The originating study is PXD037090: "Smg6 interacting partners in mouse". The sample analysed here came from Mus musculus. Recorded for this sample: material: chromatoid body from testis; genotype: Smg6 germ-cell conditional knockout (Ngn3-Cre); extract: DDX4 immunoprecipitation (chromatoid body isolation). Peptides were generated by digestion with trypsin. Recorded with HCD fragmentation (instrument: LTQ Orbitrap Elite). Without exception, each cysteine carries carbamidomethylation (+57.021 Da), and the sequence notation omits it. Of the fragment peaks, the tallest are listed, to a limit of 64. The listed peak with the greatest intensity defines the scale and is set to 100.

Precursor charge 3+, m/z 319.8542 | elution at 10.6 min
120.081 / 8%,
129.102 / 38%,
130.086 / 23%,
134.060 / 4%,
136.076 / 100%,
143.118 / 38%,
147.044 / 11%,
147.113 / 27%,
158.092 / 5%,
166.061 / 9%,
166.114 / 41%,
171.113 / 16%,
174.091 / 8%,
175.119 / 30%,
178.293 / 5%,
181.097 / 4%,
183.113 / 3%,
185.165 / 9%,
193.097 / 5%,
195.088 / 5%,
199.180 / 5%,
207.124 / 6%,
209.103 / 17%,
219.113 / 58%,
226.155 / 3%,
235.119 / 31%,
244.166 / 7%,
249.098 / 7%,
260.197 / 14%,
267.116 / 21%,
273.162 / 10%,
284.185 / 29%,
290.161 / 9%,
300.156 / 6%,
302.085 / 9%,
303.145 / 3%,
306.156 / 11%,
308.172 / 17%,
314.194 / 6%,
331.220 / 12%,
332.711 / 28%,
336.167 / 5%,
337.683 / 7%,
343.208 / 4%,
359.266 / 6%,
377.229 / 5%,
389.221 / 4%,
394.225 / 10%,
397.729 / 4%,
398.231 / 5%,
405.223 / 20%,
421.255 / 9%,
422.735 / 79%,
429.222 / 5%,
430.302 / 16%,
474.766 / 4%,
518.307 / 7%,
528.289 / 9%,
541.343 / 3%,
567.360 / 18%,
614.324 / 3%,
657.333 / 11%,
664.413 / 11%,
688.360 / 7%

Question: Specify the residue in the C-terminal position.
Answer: That is arginine (R).

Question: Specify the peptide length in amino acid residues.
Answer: A total of 8 residues.

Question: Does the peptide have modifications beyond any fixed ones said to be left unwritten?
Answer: Negative.

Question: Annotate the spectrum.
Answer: 422.735 y7^2; 166.114 y2^2; 143.118 a2; 175.119 y1; 171.113 b2; 331.220 y2; 657.333 y5-NH3; 273.162 y4^2; 394.225 y6^2; 528.289 y4-NH3; 337.683 y5^2; 300.156 int. GLE; 314.194 y2-NH3; 429.222 y3-NH3; 158.092 y1-NH3

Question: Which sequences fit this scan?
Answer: IGLEVDRR [almost certain]

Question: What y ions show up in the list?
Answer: y1, y2, y4, y5, y6 and y7.